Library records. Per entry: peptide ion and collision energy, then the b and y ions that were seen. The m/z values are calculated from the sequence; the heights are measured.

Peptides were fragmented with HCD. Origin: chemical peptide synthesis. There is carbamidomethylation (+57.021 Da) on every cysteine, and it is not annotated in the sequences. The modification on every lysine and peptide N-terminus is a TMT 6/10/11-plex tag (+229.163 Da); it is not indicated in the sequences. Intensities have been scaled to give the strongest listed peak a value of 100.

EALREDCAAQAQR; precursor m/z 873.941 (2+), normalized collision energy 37
175.119 | 79 <y1>
303.178 | 10 <y2>
359.213 | 35 <b1>
374.215 | 10 <y3>
430.250 | 24 <b2>
472.256 | 26 <b6^2>
502.273 | 6 <y4>
543.334 | 20 <b3>
552.271 | 7 <b7^2>
573.310 | 11 <y5>
587.790 | 8 <b8^2>
602.778 | 8 <y10^2>
623.308 | 18 <b9^2>
644.347 | 12 <y6>
687.338 | 46 <b10^2>
694.839 | 77 <y12^2>
699.435 | 9 <b4>
722.856 | 24 <b11^2>
786.885 | 35 <b12^2>
804.378 | 100 <y7>
919.405 | 21 <y8>
943.505 | 80 <b6>
1048.448 | 24 <y9>
1174.572 | 8 <b8>
1245.609 | 11 <b9>
1373.668 | 10 <b10>
1388.670 | 5 <y12>
1444.705 | 12 <b11>

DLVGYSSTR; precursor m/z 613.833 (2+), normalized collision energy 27
175.119 | 78 <y1>
276.167 | 12 <y2>
345.197 | 100 <b1>
363.199 | 8 <y3>
450.231 | 10 <y4>
458.281 | 51 <b2>
557.350 | 64 <b3>
670.315 | 52 <y6>
769.384 | 38 <y7>
777.434 | 33 <b5>
864.466 | 29 <b6>
882.468 | 49 <y8>
951.498 | 17 <b7>
1052.546 | 17 <b8>

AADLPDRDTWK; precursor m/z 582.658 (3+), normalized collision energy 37
301.207 | 10 <b1>
372.244 | 8 <b2>
376.276 | 24 <y1>
467.769 | 37 <y5^2>
484.772 | 5 <b7^2>
487.271 | 100 <b3>
525.282 | 2 <y6^2>
542.285 | 11 <b8^2>
562.355 | 19 <y2>
573.809 | 9 <y7^2>
592.809 | 2 <b9^2>
600.355 | 31 <b4>
630.351 | 96 <y8^2>
663.403 | 16 <y3>
685.849 | 2 <b10^2>
687.864 | 3 <y9^2>
723.383 | 6 <y10^2>
778.430 | 13 <y4>
812.435 | 13 <b6>

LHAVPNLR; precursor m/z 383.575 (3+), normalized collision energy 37
175.119 | 25 <y1>
240.660 | 100 <b2^2>
250.153 | 8 <y4^2>
276.179 | 9 <b3^2>
288.203 | 8 <y2>
343.254 | 68 <b1>
402.246 | 18 <y3>
480.313 | 97 <b2>
499.299 | 100 <y4>
551.350 | 29 <b3>
598.367 | 7 <y5>
650.419 | 2 <b4>
669.404 | 5 <y6>

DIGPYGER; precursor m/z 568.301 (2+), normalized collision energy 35
175.119 | 99 <y1>
304.162 | 4 <y2>
345.197 | 100 <b1>
361.183 | 7 <y3>
458.281 | 32 <b2>
515.303 | 84 <b3>
524.246 | 3 <y4>
612.355 | 9 <b4>
621.299 | 14 <y5>
678.321 | 39 <y6>
775.419 | 39 <b5>
791.405 | 99 <y7>
832.440 | 30 <b6>
961.483 | 32 <b7>

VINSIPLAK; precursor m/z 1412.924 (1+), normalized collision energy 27
329.239 | 2 <b1>
376.276 | 10 <y1>
442.323 | 4 <b2>
447.313 | 6 <y2>
556.366 | 3 <b3>
643.398 | 11 <b4>
657.450 | 100 <y4>
756.482 | 71 <b5>
770.534 | 5 <y5>
853.534 | 3 <b6>
857.566 | 7 <y6>
966.619 | 11 <b7>
971.609 | 8 <y7>
1037.656 | 19 <b8>
1084.693 | 10 <y8>

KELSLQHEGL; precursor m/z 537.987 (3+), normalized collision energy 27
132.102 | 7 <y1>
189.123 | 2 <y2>
294.218 | 2 <b1^2>
318.166 | 6 <y3>
358.739 | 2 <b2^2>
415.281 | 2 <b3^2>
455.225 | 8 <y4>
458.797 | 4 <b4^2>
515.339 | 12 <b5^2>
579.368 | 100 <b6^2>
647.898 | 36 <b7^2>
712.419 | 2 <b8^2>
1157.729 | 3 <b6>

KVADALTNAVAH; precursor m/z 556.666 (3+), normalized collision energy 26
156.077 | 45 <y1>
227.114 | 25 <y2>
326.182 | 2 <y3>
343.752 | 2 <b2^2>
379.270 | 2 <b3^2>
436.784 | 14 <b4^2>
472.302 | 4 <b5^2>
528.845 | 9 <b6^2>
579.368 | 10 <b7^2>
636.390 | 40 <b8^2>
671.908 | 100 <b9^2>
721.443 | 48 <b10^2>
756.961 | 42 <b11^2>
796.431 | 3 <y8>
1056.682 | 1 <b6>

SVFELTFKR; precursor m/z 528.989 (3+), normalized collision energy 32
175.119 | 33 <y1>
317.202 | 6 <b1>
340.226 | 4 <y3^2>
390.750 | 4 <y4^2>
416.271 | 13 <b2>
447.292 | 100 <y5^2>
511.813 | 4 <y6^2>
563.339 | 21 <b3>
585.348 | 8 <y7^2>
634.882 | 12 <y8^2>
692.382 | 92 <b4>
705.924 | 59 <b8^2>
780.493 | 4 <y4>
805.466 | 19 <b5>
906.513 | 8 <b6>
1022.620 | 4 <y6>

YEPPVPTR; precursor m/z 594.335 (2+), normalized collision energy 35
175.119 | 50 <y1>
276.167 | 1 <y2>
333.700 | 1 <y6^2>
373.219 | 16 <y3>
393.234 | 36 <b1>
472.288 | 1 <y4>
522.276 | 97 <b2>
569.341 | 6 <y5>
619.329 | 21 <b3>
666.393 | 100 <y6>
716.382 | 4 <b4>
795.436 | 8 <y7>
815.450 | 26 <b5>
1013.551 | 4 <b7>

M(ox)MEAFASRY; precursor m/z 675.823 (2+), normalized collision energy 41
182.081 | 17 <y1>
322.164 | 7 <y5^2>
338.182 | 18 <y2>
377.206 | 17 <b1>
425.214 | 13 <y3>
496.251 | 16 <y4>
508.246 | 9 <b2>
637.289 | 26 <b3>
643.320 | 43 <y5>
708.326 | 45 <b4>
714.357 | 100 <y6>
843.400 | 39 <y7>
855.394 | 17 <b5>
974.440 | 74 <y8>

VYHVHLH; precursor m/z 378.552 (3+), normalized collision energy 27
156.077 | 94 <y1>
203.614 | 6 <y3^2>
253.148 | 14 <y4^2>
269.161 | 33 <y2>
315.184 | 60 <b3^2>
321.677 | 9 <y5^2>
329.239 | 30 <b1>
364.718 | 12 <b4^2>
403.209 | 4 <y6^2>
406.220 | 32 <y3>
433.248 | 54 <b5^2>
492.302 | 100 <b2>
505.288 | 25 <y4>
629.361 | 58 <b3>
642.347 | 6 <y5>
728.429 | 51 <b4>

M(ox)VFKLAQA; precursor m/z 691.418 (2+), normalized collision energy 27
218.114 | 5 <y2>
289.151 | 2 <y3>
377.206 | 21 <b1>
402.235 | 1 <y4>
476.274 | 11 <b2>
490.804 | 12 <b4^2>
547.346 | 40 <b5^2>
582.864 | 77 <b6^2>
623.342 | 4 <b3>
646.894 | 100 <b7^2>
759.493 | 6 <y5>
906.561 | 7 <y6>
1005.629 | 7 <y7>
1164.722 | 2 <b6>

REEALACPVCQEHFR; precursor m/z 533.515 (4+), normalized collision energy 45
175.119 | 29 <y1>
193.639 | 2 <b1^2>
230.127 | 4 <y3^2>
258.161 | 3 <b2^2>
322.187 | 20 <y2>
322.682 | 34 <b3^2>
358.200 | 39 <b4^2>
386.271 | 3 <b1>
414.742 | 86 <b5^2>
438.693 | 1 <y6^2>
450.261 | 100 <b6^2>
515.314 | 2 <b2>
530.276 | 44 <b7^2>
578.803 | 3 <b8^2>
588.289 | 12 <y4>
628.337 | 4 <b9^2>
644.357 | 9 <b3>
715.394 | 17 <b4>
716.347 | 14 <y5>
828.478 | 24 <b5>
876.378 | 36 <y6>
899.515 | 23 <b6>
975.447 | 4 <y7>
1059.545 | 3 <b7>
1072.499 | 2 <y8>